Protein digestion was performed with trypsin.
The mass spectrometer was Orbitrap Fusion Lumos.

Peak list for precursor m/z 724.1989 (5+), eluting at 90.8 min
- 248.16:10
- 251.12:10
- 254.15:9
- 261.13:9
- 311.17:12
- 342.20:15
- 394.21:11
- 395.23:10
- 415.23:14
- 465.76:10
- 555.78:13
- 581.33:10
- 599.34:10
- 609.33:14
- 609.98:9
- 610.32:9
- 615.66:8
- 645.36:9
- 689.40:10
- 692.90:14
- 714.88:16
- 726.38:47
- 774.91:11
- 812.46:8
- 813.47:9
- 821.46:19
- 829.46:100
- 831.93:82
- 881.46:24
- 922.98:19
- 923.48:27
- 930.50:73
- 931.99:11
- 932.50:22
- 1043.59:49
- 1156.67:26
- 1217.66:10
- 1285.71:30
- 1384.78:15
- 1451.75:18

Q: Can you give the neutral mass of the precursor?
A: 3615.958 Da, which is the difference m/z − 1.00728 multiplied by 5.

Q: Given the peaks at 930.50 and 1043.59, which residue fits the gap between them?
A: The observed gap, 113.09, agrees with the residue mass of leucine or isoleucine (L/I), 113.08.

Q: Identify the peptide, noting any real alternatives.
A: YAN[+0.9840]GEVKPIHILDPNVTLGTVVELLTPSHLFTK
Reliability: fairly confident
Other possibilities: n/a

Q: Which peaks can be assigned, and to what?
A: 248.16 (y2) | 311.17 (internal PNV) | 342.20 (internal ILD) | 395.23 (y3) | 415.23 (y7(2+)) | 465.76 (y8(2+)) | 555.78 (b10(2+)) | 689.40 (internal PIHILD) | 692.90 (y12(2+)) | 726.38 (b13(2+)) | 774.91 (b14(2+)) | 812.46 (y15-18(2+)) | 821.46 (y15(2+)) | 829.46 (y7) | 831.93 (b15(2+)) | 881.46 (b16(2+)) | 922.98 (b17-18(2+)) | 923.48 (b17-17(2+)) | 930.50 (y8) | 931.99 (b17(2+)) | 1043.59 (y9) | 1156.67 (y10) | 1285.71 (y11) | 1384.78 (y12) | 1451.75 (b13)

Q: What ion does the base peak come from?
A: The peak at m/z 829.46 is assigned to y7, which represents the last 7 residues (PSHLFTK), charge 1+.

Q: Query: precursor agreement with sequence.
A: Error +0.8 ppm vs. calculated m/z 724.1983.

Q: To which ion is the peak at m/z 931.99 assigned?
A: What appears at m/z 931.99 is b17(2+), namely the first 17 residues (YANGEVKPIHILDPNVT), charge 2+.